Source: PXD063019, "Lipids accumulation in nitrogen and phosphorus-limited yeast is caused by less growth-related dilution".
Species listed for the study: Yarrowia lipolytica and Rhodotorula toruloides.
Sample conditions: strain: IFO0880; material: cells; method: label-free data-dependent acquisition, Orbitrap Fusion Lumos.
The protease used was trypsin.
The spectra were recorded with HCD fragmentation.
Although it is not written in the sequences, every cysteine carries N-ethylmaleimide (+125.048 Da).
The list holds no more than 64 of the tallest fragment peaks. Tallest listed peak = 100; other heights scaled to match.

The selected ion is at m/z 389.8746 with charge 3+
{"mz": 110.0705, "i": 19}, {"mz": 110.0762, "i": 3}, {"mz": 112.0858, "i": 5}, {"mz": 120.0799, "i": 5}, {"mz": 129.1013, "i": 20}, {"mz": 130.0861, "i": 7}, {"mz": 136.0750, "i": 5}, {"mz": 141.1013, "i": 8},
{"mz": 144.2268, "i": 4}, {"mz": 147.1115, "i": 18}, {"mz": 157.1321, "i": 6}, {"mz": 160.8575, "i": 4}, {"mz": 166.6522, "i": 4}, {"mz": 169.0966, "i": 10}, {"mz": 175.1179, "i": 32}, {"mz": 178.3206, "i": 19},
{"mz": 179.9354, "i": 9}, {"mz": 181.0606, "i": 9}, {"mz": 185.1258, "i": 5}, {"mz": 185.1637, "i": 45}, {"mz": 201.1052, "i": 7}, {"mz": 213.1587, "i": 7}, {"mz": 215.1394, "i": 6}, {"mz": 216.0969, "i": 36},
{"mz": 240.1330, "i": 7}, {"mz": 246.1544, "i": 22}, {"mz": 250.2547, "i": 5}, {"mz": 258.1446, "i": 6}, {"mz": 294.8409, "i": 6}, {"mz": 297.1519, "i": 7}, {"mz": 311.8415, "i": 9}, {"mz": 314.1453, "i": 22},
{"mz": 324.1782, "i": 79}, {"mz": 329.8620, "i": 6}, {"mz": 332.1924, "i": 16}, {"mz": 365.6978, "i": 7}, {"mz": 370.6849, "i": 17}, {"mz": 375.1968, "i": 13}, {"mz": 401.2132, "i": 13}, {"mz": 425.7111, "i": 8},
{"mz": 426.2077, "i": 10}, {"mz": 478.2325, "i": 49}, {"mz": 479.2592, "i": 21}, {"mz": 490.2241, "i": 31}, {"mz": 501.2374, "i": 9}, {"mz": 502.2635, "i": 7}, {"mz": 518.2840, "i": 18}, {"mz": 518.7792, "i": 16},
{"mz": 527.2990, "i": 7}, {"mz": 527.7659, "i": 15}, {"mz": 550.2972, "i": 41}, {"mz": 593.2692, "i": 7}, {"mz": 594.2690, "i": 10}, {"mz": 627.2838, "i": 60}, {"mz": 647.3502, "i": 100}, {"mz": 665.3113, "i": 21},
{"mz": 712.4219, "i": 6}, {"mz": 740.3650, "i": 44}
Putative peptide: LVSQIHDEAR [high]
Modified residues: none
Observed mass: 1166.602 Da
Specificity: one end was not made by the enzyme
Residues whose order the peaks leave open: S3-Q4
Interpreted peaks:
627.2838 → y5
478.2325 → y8²⁺
185.1637 → a2
740.3650 → y6
175.1179 → y1
490.2241 → y4
314.1453 → y5²⁺
246.1544 → y2
110.0705 → imm(H)
370.6849 → y6²⁺
527.7659 → y9²⁺
375.1968 → y3
426.2077 → y7-NH3²⁺
425.7111 → y7-H2O²⁺
213.1587 → b2
112.0858 → imm(R-NH3)